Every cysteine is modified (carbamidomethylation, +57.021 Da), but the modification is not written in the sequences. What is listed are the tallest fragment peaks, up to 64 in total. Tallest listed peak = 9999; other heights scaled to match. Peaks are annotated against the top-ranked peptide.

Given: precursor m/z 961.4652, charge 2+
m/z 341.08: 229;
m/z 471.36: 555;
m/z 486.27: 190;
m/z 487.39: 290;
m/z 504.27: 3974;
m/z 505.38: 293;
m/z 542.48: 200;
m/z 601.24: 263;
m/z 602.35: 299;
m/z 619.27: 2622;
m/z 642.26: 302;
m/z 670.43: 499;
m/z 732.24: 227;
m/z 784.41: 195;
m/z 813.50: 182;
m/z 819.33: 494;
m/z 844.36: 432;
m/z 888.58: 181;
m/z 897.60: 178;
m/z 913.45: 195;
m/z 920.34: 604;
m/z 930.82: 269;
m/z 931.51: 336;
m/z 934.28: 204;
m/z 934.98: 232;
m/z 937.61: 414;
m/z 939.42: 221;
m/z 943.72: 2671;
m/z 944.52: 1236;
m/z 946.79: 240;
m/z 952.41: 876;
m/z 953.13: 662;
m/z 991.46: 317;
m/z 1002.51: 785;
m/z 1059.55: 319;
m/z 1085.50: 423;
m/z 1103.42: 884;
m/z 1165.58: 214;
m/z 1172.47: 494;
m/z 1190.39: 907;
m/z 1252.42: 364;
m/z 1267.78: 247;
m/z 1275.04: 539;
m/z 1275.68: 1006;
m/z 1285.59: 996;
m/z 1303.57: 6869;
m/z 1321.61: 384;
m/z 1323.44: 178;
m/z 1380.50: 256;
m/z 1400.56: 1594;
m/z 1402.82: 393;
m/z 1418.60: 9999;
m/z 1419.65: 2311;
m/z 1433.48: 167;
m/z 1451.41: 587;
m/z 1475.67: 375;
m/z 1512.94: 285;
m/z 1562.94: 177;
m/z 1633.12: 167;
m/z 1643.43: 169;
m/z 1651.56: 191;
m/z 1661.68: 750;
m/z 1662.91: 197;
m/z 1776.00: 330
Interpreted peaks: 504.27 is y5; 619.27 is y6; 732.24 is y7; 819.33 is y8; 920.34 is y9; 991.46 is y10; 1165.58 is y12; 1252.42 is y13; 1380.50 is y15; 471.36 is b4; 670.43 is b7; 844.36 is b9; 931.51 is b10; 1002.51 is b11; 1103.42 is b12; 1190.39 is b13; 1303.57 is b14; 1418.60 is b15; 1475.67 is b16; 1661.68 is b18; 601.24 is y6-18; 602.35 is y6-17; 913.45 is b10-18; 1085.50 is b12-18; 1172.47 is b13-18; 1285.59 is b14-18; 1400.56 is b15-18; 642.26 is a7; 952.41 is parent-18^2; 505.38 is y5 13C; 1419.65 is b15 13C
Likeliest peptide: NRAEAGASSSATSIN(+0.98)GSVNK (confidence 0.98)
Calculated mass: 1920.9137 Da
Backbone bonds with an ion: 13 of 19
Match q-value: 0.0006
Protein: Uncharacterized protein (NPIL_72661, A0A8X6MMH5)
Residues: 517-536
Organism: Nephila pilipes
Residues the ladder does not order: N1-E4, G6-A7, S17-V18, N19-K20

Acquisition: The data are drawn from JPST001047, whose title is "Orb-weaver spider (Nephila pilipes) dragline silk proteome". The sample analysed here came from Nephila pilipes. Proteomic characterisation of dragline silk from the orb-weaver spider Nephila pilipes. Three silk samples were each analysed in three repeated injections; there are no experimental groups. Sample conditions: material: dragline silk. Digestion was done with trypsin. The experiment used LTQ Orbitrap as its mass spectrometer. MS2 resolution: low (0.5 m/z tolerance).